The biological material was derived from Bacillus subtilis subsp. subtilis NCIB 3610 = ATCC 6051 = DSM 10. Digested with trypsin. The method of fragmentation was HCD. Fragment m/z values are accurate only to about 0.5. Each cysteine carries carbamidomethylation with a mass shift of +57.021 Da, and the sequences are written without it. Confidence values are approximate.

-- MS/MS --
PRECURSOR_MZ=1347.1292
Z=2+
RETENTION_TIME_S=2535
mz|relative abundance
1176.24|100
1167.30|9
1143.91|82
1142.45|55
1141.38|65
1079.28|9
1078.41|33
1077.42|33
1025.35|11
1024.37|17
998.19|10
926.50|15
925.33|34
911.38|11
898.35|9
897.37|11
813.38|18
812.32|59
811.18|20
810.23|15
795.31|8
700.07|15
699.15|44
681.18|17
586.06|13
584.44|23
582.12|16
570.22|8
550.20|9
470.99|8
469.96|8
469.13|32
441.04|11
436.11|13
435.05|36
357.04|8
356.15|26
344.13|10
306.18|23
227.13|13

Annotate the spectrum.
306.18,y2 +MR
435.05,y3 +E
550.20,y4 +D
810.23,y6 +PY
1141.38,y9 +PM(+15.99)S
998.19,y17 2+
344.13,b3 +LDD
441.04,b4 +P
570.22,b5 +E
699.15,b6 +E
812.32,b7 +I
925.33,b8 +I
1024.37,b9 +V
681.18,b6-H2O
795.31,b7-NH3
897.37,y7 or a8
436.11,y3 13C
700.07,b6 13C
813.38,b7 13C
926.50,b8 13C
1025.35,b9 13C
1142.45,y9 13C

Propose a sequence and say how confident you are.
LDDPEEIIVNTQGKPM(+15.99)SPYDEMR
Reliability: 0.99
Close rivals: -

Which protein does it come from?
2,3-dihydroxybenzoate-AMP ligase (dhbE, P40871), residues 342 to 364.